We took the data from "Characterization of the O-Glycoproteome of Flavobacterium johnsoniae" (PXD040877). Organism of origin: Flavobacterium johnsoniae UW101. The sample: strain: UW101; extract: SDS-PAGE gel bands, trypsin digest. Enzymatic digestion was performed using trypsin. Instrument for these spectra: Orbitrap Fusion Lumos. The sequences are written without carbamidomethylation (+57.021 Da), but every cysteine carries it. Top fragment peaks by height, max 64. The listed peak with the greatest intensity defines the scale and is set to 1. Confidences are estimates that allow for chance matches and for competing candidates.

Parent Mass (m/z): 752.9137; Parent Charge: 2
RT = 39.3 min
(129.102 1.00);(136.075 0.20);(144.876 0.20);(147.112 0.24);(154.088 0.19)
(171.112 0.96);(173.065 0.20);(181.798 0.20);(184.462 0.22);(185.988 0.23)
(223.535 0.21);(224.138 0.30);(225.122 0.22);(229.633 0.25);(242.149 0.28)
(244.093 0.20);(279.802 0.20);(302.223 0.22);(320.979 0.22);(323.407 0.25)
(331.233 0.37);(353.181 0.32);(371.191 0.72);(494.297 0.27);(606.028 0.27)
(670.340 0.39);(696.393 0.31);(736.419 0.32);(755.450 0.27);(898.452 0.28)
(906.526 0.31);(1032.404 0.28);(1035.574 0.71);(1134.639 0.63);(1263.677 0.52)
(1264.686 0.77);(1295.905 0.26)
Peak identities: y1 +K at 147.112, y3 +AL at 331.233, y4 +Y at 494.297, y6 +EL at 736.419, y8 +AV at 906.526, y9 +E at 1035.574, y10 +V at 1134.639, y11 +E at 1263.677, y12 2+ +K at 696.393, b2 +(ac)-AK at 242.149, b3 +E at 371.191, b6 +VEA at 670.340, b8 +VE at 898.452, y1-H2O at 129.102, b2-H2O at 224.138, b2-NH3 at 225.122, b3-H2O at 353.181, internal AV at 171.112, imm Y at 136.075, y11 13C at 1264.686
Candidate sequences:
1. (ac)-AKEVEAVELYALK: 0.80
Precursor neutral mass: 1503.813 Da